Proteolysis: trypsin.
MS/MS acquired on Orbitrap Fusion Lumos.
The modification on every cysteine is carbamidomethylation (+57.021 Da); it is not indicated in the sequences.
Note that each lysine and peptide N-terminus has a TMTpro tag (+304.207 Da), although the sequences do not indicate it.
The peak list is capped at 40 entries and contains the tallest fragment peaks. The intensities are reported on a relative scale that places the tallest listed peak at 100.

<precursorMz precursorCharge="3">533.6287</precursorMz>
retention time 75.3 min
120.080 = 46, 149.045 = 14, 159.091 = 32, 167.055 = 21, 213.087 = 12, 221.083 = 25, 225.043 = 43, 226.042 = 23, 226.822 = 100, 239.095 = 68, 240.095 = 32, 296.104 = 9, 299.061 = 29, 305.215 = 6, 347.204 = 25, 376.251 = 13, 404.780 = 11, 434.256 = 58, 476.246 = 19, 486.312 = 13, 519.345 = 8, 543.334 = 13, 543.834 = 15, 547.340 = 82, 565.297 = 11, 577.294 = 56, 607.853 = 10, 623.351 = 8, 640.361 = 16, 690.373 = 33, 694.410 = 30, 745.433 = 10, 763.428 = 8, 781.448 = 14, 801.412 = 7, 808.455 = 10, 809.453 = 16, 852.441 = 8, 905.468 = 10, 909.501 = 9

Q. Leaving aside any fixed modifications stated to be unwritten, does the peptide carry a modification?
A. No modifications to list.

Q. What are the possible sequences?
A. EIFSQLTEATR
Confidence in the match: very high
Also possible: none in contention

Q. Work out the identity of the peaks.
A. b2 547.340, b1 434.256, y5 577.294, F immonium 120.080, y6 690.373, b3 694.410, y3 347.204, y4 476.246, b4 781.448, y8 905.468, b5 909.501, a2 519.345, b4-H2O 763.428, y7-NH3 801.412, intact tag 305.215